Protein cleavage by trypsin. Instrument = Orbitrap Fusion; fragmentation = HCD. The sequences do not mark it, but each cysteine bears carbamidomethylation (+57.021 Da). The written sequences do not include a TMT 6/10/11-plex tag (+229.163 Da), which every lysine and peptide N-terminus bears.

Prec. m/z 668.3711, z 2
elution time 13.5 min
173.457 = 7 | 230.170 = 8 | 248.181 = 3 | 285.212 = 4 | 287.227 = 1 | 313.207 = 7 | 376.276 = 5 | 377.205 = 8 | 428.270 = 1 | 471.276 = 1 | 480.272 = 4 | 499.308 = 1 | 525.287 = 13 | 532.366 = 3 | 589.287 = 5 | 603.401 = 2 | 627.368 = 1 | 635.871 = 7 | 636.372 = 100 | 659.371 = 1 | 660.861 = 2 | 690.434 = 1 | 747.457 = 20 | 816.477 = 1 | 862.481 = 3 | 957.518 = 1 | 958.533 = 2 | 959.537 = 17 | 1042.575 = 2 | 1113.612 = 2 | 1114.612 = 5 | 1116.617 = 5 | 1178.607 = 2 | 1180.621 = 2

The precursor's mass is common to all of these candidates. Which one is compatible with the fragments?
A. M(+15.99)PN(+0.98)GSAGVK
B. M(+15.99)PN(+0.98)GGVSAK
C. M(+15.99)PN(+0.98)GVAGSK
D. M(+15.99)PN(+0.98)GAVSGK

Candidate A, M(+15.99)PN(+0.98)GSAGVK. How many b and y ions match? 10 for A, 8 for B, 8 for C and 8 for D.

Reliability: 99%
What each peak is: 230.170 (cleaved tag); 376.276 (y1); 377.205 (b1); 480.272 (y8 2+); 525.287 (b3-CH4SO); 532.366 (y3); 589.287 (b3); 603.401 (y4); 636.372 (p-CH4SO 2+); 659.371 (p-H2O 2+); 690.434 (y5); 747.457 (y6); 862.481 (y7); 959.537 (y8)